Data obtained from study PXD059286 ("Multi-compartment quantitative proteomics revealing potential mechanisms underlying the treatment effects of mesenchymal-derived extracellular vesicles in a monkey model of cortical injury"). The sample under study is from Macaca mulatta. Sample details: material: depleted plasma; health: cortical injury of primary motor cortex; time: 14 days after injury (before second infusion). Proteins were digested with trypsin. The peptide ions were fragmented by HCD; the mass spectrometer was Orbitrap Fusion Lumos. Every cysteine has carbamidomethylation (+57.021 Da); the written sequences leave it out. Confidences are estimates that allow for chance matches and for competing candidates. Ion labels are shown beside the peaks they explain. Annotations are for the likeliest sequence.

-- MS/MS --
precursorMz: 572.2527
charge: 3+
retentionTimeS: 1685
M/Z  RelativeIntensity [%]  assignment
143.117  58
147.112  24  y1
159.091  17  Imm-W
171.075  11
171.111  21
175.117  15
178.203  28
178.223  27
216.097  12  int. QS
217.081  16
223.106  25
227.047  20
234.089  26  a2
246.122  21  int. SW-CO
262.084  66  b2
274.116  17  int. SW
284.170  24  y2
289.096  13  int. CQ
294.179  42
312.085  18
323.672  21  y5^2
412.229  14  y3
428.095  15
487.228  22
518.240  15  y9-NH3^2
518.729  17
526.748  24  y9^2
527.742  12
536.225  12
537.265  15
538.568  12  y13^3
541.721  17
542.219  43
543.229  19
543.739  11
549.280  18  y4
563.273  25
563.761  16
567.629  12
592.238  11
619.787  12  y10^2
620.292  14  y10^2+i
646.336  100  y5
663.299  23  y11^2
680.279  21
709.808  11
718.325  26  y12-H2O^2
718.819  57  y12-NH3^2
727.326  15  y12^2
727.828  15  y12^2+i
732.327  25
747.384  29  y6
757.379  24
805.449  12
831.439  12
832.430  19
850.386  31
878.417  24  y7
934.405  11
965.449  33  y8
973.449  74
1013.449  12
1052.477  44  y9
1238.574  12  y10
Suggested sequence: TCQSWSSMTPHQHK
Confidence: high, 99%
Next best: none found
Modified residues: only the fixed ones; Molecular formula: C71H107N23O23S2; Precursor error: +0.6 ppm; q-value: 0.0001; Protein's organism: Macaca mulatta